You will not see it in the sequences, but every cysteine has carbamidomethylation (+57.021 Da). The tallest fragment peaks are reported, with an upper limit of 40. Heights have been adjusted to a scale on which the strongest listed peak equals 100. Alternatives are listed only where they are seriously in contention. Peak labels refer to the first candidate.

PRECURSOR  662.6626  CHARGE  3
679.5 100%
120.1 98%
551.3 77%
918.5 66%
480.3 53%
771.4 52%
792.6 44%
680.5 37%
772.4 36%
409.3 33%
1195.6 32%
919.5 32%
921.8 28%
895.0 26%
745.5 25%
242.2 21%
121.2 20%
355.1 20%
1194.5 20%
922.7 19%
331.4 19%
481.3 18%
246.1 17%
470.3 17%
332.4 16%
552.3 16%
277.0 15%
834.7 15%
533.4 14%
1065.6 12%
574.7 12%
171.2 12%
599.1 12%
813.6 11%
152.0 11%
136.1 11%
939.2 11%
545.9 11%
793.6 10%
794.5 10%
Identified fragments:
immonium F: 120.1
immonium Y: 136.1
y2: 246.1
b3: 355.1
y3: 409.3
b4: 470.3
y4: 480.3
y4 13C: 481.3
b9++: 533.4
y5: 551.3
y5 13C: 552.3
y6: 679.5
y6 13C: 680.5
b7: 771.4
y7: 792.6
y7 13C: 793.6
b8: 918.5
b8 13C: 919.5
b9: 1065.6
b10: 1194.5
Putative peptide: RVVDEGDFFEIQAAYAR, probability 99%
Modifications: none; Chemical formula: C89H132N24O28; Explained intensity: 67%; Order taken from the database: R1-V3, E5-D7, A16-R17

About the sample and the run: Derived from Methylorubrum extorquens PA1. Sample details: strain: PA1; material: bacterial cells. Protein digestion was performed with trypsin. Instrument = Orbitrap Fusion; fragmentation = HCD. Fragment m/z values are accurate only to about 0.5.